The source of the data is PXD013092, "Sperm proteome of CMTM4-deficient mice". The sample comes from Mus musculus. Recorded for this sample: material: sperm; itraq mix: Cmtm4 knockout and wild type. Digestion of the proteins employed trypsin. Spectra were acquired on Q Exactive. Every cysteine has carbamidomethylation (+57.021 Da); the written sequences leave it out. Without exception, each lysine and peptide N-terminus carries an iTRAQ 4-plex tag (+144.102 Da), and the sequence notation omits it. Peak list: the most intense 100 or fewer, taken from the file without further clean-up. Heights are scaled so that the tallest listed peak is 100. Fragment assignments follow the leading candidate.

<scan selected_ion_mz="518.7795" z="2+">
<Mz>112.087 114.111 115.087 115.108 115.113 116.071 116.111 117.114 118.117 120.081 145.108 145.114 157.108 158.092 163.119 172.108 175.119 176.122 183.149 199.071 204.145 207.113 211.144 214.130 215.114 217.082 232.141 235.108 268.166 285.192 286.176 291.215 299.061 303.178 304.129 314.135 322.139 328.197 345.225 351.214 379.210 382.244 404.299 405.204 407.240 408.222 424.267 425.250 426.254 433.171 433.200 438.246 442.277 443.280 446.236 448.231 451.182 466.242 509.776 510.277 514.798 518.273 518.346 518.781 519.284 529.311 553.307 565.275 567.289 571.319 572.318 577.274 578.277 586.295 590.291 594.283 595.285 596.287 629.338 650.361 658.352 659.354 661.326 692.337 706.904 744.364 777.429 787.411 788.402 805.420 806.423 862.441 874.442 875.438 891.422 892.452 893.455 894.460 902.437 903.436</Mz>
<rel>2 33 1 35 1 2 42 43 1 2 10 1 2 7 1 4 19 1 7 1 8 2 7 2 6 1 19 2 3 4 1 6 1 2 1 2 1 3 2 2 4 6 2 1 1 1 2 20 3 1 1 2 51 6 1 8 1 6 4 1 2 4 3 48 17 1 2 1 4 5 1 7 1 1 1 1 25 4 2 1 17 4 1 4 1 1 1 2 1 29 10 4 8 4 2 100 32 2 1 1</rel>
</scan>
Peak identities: immonium R-17 = 112.087 | reporter ion = 114.111 | reporter ion = 115.108 | reporter ion = 115.113 | reporter ion = 116.111 | reporter ion = 117.114 | reporter ion isotope = 118.117 | immonium F = 120.081 | cleaved tag = 145.108 | y1-18 = 157.108 | y1-17 = 158.092 | y1 = 175.119 | y1 isotope = 176.122 | internal PL-28 = 183.149 | internal SE-18 = 199.071 | a1 = 204.145 | internal FS-28 = 207.113 | internal PL = 211.144 | y2-18 = 214.130 | y2-17 = 215.114 | internal SE = 217.082 | b1 = 232.141 | internal FS = 235.108 | internal PLG = 268.166 | internal SEP = 314.135 | y3-17 = 328.197 | y3 = 345.225 | a2 = 351.214 | b2 = 379.210 | y4-18 = 424.267 | y4-17 = 425.250 | y4-17 isotope = 426.254 | a3 = 438.246 | y4 = 442.277 | y4 isotope = 443.280 | b3-18 = 448.231 | b3 = 466.242 | parent-18^2+ = 509.776 | parent-18^2+ isotope = 510.277 | parent^2+ = 518.781 | parent^2+ isotope = 519.284 | y5-18 = 553.307 | a4 = 567.289 | y5 = 571.319 | y5 isotope = 572.318 | b4-18 = 577.274 | b4-18 isotope = 578.277 | b4 = 595.285 | b4 isotope = 596.287 | y6 = 658.352 | y6 isotope = 659.354 | b5 = 692.337 | a6 = 777.429 | b6-18 = 787.411 | b6 = 805.420 | b6 isotope = 806.423 | b7 = 862.441
Call: SFSEPLGR
Match probability: 0.99
Modified residues: only the fixed ones | Calculated monoisotopic mass: 1035.5471 Da | Mass error: -2.6 ppm | Protein match: Myeloid leukemia factor 1 (Mlf1, Q9QWV4) | Neutral mass: 1035.544 Da | Stretches of unproven order: none